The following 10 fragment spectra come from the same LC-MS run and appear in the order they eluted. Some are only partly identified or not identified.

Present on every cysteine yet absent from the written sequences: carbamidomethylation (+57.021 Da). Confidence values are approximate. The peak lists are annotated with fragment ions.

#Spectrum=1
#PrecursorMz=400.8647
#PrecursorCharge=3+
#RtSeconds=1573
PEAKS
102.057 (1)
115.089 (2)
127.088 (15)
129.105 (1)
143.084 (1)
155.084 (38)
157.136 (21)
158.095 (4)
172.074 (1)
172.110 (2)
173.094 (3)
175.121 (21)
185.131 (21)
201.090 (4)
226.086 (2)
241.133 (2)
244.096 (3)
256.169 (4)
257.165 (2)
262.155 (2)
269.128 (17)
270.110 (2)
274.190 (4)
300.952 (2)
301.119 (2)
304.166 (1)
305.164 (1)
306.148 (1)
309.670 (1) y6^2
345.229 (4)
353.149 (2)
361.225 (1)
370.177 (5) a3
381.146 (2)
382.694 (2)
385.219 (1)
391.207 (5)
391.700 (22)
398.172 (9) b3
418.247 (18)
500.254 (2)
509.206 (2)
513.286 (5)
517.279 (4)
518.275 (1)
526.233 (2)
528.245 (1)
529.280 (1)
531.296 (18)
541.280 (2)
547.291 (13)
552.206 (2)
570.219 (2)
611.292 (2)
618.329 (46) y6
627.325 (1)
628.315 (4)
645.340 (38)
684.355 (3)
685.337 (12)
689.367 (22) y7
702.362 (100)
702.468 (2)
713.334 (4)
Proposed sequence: SFYGGAGNAQTK, probability 35%; or CHGAGSINVER at M+1, probability 10%

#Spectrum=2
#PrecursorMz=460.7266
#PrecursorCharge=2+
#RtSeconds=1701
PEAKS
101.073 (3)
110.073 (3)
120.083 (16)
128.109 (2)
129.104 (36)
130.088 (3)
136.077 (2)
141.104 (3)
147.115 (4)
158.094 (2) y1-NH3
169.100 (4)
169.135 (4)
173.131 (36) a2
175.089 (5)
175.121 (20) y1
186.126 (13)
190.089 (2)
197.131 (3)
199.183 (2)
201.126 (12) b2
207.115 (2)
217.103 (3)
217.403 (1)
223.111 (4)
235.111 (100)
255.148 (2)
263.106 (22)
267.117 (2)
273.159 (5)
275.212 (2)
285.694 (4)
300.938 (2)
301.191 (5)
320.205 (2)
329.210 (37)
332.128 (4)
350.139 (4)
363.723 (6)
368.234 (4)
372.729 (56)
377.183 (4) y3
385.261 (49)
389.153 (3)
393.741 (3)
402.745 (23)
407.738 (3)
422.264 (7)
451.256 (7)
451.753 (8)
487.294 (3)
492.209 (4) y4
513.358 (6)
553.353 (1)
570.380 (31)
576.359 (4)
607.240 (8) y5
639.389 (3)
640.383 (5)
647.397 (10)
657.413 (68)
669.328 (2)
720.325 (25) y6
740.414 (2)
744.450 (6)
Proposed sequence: TVLDDSDR, probability 98%

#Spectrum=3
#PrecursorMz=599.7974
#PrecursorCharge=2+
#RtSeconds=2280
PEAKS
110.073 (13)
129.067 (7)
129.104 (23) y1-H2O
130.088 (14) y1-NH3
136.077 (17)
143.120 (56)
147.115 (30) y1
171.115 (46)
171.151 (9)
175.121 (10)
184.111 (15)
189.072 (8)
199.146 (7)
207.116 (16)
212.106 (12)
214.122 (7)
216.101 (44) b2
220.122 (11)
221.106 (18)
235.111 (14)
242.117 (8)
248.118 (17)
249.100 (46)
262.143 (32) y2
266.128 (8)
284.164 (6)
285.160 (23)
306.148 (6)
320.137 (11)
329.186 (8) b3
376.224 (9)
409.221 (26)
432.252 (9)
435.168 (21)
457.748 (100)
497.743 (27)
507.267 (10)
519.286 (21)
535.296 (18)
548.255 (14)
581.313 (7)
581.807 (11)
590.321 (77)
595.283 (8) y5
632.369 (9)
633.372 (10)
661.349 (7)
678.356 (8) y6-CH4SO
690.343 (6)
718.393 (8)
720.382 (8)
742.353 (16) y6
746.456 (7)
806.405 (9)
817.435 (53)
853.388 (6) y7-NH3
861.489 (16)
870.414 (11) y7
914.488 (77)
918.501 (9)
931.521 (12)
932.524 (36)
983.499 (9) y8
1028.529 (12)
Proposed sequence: TNIQFSM(+15.99)VDK, probability 90%
Apparently also in the isolation window: QHADLISGIDK (2+, m/z 598.83): 266.128 (b2), 432.252 (y4), 519.286 (y5), 632.369 (y6), 931.521 (y9)

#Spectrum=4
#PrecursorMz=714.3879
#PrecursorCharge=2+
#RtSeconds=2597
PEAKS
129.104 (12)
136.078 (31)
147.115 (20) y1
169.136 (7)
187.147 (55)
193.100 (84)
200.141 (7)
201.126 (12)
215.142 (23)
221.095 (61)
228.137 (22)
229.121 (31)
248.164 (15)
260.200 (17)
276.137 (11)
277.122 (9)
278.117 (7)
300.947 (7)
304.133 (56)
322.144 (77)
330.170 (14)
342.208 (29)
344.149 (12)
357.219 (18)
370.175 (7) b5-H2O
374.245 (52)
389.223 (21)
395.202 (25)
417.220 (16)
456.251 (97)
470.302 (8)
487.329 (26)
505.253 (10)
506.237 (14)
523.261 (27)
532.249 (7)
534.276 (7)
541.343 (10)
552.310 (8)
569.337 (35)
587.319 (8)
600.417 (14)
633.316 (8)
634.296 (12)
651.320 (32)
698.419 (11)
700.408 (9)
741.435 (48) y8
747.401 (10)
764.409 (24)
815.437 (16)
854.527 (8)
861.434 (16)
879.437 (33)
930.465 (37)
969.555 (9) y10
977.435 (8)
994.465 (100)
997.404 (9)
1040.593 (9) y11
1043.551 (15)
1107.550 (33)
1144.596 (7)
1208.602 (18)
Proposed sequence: GTGTAADIPGLAQAGK, probability 90%

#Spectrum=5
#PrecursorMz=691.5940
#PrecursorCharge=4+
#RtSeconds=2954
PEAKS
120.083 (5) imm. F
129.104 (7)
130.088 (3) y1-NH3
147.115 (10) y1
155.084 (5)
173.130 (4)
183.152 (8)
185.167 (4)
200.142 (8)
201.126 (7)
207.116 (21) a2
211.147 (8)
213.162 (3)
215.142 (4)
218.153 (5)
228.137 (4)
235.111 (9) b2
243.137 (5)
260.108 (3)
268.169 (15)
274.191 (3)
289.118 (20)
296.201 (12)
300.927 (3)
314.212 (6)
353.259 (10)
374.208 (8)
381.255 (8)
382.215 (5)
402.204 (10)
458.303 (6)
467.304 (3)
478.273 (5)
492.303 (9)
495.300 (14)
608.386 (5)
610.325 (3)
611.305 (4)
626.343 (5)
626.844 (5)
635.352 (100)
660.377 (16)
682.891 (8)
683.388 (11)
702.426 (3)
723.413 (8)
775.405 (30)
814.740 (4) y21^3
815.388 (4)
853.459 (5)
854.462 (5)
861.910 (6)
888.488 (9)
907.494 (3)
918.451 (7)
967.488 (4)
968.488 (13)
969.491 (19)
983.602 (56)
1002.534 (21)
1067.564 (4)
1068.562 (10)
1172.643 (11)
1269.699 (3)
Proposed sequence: SFSPNITMHVEGNEITFTRPNEDK, probability 60%

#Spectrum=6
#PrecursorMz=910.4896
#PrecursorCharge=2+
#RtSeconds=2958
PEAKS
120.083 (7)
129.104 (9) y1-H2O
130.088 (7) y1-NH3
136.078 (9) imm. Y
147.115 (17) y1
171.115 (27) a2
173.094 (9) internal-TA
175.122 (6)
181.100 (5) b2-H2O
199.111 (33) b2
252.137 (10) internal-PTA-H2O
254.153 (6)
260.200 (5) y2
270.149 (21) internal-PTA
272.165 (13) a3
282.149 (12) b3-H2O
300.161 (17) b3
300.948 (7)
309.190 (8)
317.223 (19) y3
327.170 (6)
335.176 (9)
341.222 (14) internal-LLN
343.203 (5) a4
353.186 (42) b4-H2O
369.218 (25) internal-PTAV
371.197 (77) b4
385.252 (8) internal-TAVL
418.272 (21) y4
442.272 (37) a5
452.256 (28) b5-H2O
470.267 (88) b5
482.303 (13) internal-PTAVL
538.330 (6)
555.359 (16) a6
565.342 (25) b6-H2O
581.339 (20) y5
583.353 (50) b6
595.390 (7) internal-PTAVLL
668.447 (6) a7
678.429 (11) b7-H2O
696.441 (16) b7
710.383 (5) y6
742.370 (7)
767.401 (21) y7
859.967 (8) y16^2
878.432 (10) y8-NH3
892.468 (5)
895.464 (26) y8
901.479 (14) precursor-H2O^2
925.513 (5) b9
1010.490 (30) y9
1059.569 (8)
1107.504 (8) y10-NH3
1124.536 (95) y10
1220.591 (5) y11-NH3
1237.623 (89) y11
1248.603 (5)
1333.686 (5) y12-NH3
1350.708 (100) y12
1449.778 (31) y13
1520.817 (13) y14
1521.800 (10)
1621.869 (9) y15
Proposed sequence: TPTAVLLNDQGEYTGIK, probability 99%

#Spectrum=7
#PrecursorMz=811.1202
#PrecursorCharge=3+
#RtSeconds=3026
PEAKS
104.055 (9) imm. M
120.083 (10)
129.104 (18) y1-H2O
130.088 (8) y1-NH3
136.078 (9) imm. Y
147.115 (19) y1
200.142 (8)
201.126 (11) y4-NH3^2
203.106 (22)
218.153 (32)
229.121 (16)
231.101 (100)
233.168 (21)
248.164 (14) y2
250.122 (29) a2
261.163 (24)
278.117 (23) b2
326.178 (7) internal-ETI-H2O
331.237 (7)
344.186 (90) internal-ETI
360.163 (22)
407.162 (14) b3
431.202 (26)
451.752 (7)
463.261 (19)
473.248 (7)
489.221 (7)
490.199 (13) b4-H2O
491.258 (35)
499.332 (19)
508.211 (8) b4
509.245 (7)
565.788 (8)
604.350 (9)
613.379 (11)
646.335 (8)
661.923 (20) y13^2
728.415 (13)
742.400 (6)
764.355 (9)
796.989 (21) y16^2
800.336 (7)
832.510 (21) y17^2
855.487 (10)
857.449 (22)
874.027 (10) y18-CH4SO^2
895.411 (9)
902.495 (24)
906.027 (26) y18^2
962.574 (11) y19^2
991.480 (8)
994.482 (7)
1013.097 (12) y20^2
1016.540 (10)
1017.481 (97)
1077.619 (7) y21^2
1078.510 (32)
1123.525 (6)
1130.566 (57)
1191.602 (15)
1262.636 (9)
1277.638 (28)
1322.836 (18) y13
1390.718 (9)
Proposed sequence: NYETIM(+15.99)AGNVPATGRPVLLGITK, probability 90%
Apparently also in the isolation window: DLMAISNLDQSTGEK (2+, m/z 811.40): 229.121 (b2), 360.163 (b3), 431.202 (b4), 764.355 (y7), 991.480 (y9), 1078.510 (y10), 1191.602 (y11), 1262.636 (y12)

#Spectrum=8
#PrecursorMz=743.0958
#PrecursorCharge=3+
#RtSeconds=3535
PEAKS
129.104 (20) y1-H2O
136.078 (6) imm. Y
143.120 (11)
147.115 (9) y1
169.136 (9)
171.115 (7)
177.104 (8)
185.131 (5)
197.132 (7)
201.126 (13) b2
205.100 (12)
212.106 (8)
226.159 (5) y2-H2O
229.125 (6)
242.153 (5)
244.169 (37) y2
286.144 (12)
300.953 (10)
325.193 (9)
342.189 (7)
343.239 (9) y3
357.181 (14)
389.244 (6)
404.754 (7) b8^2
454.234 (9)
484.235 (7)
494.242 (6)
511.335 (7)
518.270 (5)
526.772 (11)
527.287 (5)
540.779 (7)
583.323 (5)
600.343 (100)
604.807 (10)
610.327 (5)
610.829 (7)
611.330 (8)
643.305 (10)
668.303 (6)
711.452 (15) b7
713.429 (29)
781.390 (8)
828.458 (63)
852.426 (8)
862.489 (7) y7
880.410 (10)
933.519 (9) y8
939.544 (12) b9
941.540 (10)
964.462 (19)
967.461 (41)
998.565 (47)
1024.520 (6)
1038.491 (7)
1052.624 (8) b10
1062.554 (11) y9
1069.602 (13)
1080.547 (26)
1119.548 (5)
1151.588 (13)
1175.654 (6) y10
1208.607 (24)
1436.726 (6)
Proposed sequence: SLKPVSVPMLIEANELYVPK, probability 99%

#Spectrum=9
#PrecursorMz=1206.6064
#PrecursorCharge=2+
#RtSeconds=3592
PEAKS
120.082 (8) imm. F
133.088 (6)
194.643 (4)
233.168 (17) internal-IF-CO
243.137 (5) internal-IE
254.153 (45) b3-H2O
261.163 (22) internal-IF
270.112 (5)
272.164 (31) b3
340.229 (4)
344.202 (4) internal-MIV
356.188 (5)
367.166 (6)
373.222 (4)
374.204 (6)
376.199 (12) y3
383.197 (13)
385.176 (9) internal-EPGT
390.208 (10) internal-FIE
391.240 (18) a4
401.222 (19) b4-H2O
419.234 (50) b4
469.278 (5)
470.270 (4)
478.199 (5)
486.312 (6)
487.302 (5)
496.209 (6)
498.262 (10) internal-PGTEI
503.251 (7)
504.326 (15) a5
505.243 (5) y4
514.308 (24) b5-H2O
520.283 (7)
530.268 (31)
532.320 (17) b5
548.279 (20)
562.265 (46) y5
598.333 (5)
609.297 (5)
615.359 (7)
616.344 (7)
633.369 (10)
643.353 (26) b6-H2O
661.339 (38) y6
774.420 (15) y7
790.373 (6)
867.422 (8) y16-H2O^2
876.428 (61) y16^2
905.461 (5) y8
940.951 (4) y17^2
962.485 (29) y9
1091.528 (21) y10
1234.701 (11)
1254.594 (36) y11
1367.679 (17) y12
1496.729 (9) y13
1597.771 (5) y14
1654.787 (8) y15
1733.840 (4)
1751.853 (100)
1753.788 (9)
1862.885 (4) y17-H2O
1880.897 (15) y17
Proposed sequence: GTIFIEPGTEIYEGMIVGENSR, probability 99%

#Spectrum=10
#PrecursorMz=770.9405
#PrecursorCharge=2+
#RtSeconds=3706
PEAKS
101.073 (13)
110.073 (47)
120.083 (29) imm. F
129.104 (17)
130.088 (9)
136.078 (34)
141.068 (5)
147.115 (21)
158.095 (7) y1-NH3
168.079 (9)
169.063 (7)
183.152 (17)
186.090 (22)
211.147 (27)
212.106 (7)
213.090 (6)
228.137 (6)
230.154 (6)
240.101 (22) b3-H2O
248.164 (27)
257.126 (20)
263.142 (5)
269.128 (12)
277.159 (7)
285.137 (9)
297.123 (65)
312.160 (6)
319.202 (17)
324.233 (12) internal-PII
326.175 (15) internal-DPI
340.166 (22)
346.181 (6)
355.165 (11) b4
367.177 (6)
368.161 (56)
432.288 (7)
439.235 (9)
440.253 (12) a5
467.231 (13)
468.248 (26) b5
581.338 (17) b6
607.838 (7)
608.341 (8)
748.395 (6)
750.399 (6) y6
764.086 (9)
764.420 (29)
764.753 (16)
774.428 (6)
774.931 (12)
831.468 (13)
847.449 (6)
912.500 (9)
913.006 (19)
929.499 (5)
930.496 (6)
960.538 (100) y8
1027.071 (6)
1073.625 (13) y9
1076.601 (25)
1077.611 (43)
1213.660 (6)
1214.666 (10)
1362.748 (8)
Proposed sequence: AADPIIPLSLFNNR, probability 90%

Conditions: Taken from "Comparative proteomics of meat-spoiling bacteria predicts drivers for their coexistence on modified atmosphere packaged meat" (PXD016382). Sample details: material: bacterial cells; medium: meat simulation medium; time: exponential growth phase. The protease used was trypsin. Acquisition: HCD on Q Exactive HF-X.